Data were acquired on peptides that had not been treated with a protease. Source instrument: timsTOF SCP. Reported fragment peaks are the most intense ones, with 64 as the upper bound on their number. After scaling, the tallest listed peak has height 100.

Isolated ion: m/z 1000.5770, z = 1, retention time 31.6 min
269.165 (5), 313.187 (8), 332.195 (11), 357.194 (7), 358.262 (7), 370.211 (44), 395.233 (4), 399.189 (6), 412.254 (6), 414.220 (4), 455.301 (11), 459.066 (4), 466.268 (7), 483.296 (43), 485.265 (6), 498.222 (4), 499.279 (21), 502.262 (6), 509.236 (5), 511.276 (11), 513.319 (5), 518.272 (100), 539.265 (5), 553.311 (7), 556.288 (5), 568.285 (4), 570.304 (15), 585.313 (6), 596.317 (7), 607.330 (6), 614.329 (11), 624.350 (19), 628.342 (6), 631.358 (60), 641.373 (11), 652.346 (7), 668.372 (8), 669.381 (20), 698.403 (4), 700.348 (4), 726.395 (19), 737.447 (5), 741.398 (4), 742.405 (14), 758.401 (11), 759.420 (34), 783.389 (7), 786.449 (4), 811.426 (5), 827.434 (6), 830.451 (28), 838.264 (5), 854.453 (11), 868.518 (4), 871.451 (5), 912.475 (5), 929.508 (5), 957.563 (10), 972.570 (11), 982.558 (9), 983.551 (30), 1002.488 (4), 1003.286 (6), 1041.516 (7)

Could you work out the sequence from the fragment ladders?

With m/z 1000.5770 and charge 1+, the precursor has a neutral mass of 999.570 Da.

Take water plus a proton (19.018) as the start and read the y series from the C-terminus:
y ion 332.195: +313.177 = an unread stretch
y ion 518.272: +186.077 = W
y ion 631.358: +113.086 = L/I
y ion 759.420: +128.062 = Q
y ion 830.451: +71.031 = A
y ion 929.508: +99.057 = V
From the final y ion to the whole peptide (MH+): 71.07 = A

For the b series, read from the N-terminus and start from a proton (1.007):
b ion 370.211: +369.204 = an unread stretch
b ion 483.296: +113.085 = L/I
b ion 669.381: +186.085 = W
b ion 726.395: +57.014 = G
b ion 854.453: +128.058 = Q
MH+ - H2O - last b ion: 128.11 = K

With a calculated mass of 999.550 Da, AVAQLWGQK is the matched peptide. These steps cannot tell L from I.

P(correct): 99%
Marked peaks: 332.20: y3 +GQK | 518.27: y4 +W | 631.36: y5 +L | 759.42: y6 +Q | 830.45: y7 +A | 929.51: y8 +V | 370.21: b4 | 483.30: b5 +L | 669.38: b6 +W | 726.40: b7 +G | 854.45: b8 +Q | 614.33: y5-NH3 | 742.41: y6-NH3 | 912.48: y8-NH3 | 466.27: b5-NH3 | 652.35: b6-NH3 | 455.30: a5 | 641.37: a6 | 698.40: a7 | 982.56: precursor-H2O | 983.55: precursor-NH3 | 313.19: internal AQL | 357.19: internal LWG | 412.25: internal VAQL